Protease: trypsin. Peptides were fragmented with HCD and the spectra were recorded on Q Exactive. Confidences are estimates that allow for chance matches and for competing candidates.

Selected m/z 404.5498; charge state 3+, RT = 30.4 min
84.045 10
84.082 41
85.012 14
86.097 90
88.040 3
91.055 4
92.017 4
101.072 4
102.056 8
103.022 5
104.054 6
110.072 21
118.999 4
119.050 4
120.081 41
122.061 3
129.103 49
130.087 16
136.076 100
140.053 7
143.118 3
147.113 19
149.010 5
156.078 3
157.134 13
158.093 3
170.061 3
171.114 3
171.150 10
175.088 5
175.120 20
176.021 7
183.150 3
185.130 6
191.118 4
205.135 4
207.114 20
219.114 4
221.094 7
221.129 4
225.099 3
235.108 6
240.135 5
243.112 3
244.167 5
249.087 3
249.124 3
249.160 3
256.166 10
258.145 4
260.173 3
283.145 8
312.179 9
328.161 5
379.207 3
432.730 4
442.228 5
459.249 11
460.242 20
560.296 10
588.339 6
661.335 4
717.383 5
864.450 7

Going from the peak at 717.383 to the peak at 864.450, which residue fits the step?
Taking the difference yields 147.067, in agreement with phenylalanine (F), residue mass 147.068.

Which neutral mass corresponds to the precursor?
The m/z less the proton mass (1.00728), all multiplied by 3, is 1210.628 Da.

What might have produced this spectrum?
* IAYFEKPSEK | 99%

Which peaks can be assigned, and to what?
{"y_1": 147.113, "y_4": 460.242, "y_5": 588.339, "y_6": 717.383, "y_7": 864.450, "y_7^2": 432.730, "b_2": 185.130, "y_1-18": 129.103, "y_1-17": 130.087, "y_2-18": 258.145, "y_4-18": 442.228, "a_2": 157.134, "int(AY-28)": 207.114, "int(AY)": 235.108, "imm E-18": 84.045, "imm K-17": 84.082, "imm L/I": 86.097, "imm E": 102.056, "imm F": 120.081, "imm Y": 136.076}

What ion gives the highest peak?
Ion imm Y is the peak at m/z 136.076: the immonium ion of tyrosine.